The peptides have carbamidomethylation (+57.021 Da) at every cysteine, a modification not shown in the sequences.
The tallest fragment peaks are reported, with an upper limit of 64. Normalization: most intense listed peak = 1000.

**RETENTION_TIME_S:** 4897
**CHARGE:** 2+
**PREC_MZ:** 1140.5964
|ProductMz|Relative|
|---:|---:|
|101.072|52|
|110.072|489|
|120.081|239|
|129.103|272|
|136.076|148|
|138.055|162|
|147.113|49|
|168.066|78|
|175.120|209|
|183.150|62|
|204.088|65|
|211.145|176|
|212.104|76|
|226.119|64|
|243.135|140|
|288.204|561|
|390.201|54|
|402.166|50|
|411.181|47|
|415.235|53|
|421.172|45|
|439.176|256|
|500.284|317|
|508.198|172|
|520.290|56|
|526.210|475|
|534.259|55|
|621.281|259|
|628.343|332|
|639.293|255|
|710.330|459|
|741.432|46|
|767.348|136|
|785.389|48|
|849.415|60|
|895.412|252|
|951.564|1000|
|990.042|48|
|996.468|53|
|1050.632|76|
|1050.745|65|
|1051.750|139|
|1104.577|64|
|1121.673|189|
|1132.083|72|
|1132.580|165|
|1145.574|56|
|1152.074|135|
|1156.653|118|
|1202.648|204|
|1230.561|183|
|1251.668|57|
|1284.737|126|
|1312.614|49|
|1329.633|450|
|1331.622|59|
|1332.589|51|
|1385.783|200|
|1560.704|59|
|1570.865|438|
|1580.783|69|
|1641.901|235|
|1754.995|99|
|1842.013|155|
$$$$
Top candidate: [Acetyl]-MQHSLAGQTYAVPLIQPDLR
Reliability: 99%
Molecular formula: C101H162N28O30S
Error: +2.2 ppm
Intensity explained: 76%
Precursor neutral mass: 2279.178 Da
Order not shown by the fragments: M1-Q2, P13-L14, P17-D18
Peak identities: y8 at 951.564, y2 at 288.204, immonium H at 110.072, b4 at 526.210, b6 at 710.330, b12 at 1329.633, y14 at 1570.865, y5 at 628.343, y4 at 500.284, b5-H2O at 621.281, b3 at 439.176, b5 at 639.293, b8 at 895.412, y15 at 1641.901, y1 at 175.120, y12 at 1385.783, y10 at 1121.673, b11 at 1230.561, PL internal at 211.145, b4-H2O at 508.198, precursor-NH3(2+) isotope at 1132.580, y17 at 1842.013, immonium Y at 136.076, b7 at 767.348, y11 at 1284.737, y16 at 1754.995, y9 at 1050.632, precursor-NH3(2+) at 1132.083, QP internal at 226.119, PL-CO internal at 183.150, b9 at 996.468, immonium Q at 101.072, b12-NH3 at 1312.614, y18(2+) at 990.042, a3 at 411.181, y6 at 741.432

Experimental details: The sample originates from Homo sapiens. Conditions of this sample: material: kidney tissue; method: LC-MS/MS, Q Exactive HF. Proteins were proteolysed with trypsin. These are HCD spectra.